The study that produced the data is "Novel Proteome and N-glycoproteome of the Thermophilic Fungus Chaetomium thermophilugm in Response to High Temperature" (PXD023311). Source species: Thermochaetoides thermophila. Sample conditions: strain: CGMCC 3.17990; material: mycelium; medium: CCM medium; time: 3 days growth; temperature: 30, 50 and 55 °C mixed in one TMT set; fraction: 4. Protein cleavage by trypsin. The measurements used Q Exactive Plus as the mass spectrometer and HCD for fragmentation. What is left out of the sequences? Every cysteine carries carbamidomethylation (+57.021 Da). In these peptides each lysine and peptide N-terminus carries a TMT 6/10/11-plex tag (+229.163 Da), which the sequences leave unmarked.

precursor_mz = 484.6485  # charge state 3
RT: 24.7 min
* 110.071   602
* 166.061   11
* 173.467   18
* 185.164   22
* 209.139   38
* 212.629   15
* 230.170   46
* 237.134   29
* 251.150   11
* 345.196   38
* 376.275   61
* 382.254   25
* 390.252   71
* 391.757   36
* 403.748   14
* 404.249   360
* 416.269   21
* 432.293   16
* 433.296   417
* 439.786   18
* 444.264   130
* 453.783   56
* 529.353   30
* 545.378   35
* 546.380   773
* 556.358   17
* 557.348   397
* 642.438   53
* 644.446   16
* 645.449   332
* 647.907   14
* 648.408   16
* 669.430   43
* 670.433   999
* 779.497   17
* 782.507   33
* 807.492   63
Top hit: DVILHVIGK (confidence 0.99)
Modifications: only the fixed ones
Formula: C62[13C]8H120N14[15N]2O16
Monoisotopic mass: 1450.9277 Da
Bond coverage: 8 of 8
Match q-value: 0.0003
Source protein: 3-isopropylmalate dehydratase (CTHT_0030240, G0S3Q4)
Organism: Chaetomium thermophilum
Measured neutral mass: 1450.924 Da
Assigned peaks:
m/z 376.28: y1
m/z 433.30: y2
m/z 546.38: y3
m/z 645.45: y4
m/z 782.51: y5
m/z 391.76: y5(2+)
m/z 345.20: b1
m/z 444.26: b2
m/z 557.35: b3
m/z 670.43: b4
m/z 807.49: b5
m/z 404.25: b5(2+)
m/z 453.78: b6(2+)
m/z 439.79: y6-17(2+)
m/z 416.27: a2
m/z 529.35: a3
m/z 642.44: a4
m/z 779.50: a5
m/z 209.14: internal HV-28
m/z 237.13: internal HV
m/z 251.15: internal LH
m/z 110.07: imm(H)
m/z 230.17: cleaved tag